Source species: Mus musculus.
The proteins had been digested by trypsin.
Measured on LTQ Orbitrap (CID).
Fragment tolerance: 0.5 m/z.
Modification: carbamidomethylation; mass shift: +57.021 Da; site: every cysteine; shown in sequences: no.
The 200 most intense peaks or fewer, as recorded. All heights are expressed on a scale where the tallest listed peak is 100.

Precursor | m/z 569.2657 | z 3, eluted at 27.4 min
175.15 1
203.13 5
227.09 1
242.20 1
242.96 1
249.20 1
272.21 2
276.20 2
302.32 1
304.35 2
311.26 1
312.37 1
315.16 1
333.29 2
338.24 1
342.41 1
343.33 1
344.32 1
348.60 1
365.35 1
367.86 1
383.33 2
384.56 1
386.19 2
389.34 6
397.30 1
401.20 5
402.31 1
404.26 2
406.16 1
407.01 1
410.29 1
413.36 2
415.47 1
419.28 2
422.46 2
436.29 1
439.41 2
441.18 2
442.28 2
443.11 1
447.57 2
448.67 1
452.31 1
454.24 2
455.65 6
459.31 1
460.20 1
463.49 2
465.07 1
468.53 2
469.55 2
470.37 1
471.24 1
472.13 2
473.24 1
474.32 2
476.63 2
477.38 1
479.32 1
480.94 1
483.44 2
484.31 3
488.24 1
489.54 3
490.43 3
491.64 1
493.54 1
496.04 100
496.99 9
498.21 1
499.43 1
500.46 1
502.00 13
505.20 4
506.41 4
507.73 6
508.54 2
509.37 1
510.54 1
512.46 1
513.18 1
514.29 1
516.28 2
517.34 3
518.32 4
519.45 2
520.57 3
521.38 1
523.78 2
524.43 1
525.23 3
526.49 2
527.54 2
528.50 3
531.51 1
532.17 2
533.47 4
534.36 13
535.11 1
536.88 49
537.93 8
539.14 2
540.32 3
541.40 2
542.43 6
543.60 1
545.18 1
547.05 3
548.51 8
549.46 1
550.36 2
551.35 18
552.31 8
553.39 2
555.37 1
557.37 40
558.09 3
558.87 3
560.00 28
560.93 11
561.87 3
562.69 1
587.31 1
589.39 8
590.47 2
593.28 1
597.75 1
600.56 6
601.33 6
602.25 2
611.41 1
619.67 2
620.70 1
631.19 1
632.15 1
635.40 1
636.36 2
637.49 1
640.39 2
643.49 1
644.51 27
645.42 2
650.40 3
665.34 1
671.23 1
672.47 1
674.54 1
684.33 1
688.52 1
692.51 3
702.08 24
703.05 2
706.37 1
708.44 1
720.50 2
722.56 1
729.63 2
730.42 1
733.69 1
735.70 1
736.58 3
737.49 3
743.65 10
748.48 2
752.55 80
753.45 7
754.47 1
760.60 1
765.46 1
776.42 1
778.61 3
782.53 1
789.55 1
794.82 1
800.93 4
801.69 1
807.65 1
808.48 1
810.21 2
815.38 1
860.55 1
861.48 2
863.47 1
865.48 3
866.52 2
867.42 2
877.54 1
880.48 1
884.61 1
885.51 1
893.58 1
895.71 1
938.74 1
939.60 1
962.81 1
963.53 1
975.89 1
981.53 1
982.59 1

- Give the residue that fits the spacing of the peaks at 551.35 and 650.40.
  The gap is 99.05, which matches valine (V), residue mass 99.07.

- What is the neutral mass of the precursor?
  1704.775 Da, where the mass equals 3 times (m/z − 1.00728).

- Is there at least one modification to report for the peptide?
  No, there is none to report.

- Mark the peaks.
  - y5, 551.35
- y6, 650.40
- y9++, 507.73
- y10++, 557.37
- y12++, 644.51
- y13++, 702.08
- y14++, 752.55
- y14+++, 502.00
- b2, 203.13
- y4-H2O, 404.26
- y14-H2O++, 743.65
- y14-H2O+++, 496.04
- y5-NH3 or y15-H2O+++, 534.36
- y5 isotope, 552.31

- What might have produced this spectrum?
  {"SDTDSSVHVQVETSSK": 0.99}

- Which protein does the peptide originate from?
  Teneurin-4 (Tenm4, Q3UHK6), residues 1720 to 1735.

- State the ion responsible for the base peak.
  The peak at m/z 496.04 comes from y14-H2O+++, that is, the last 14 residues (TDSSVHVQVETSSK), charge 3+ after loss of water.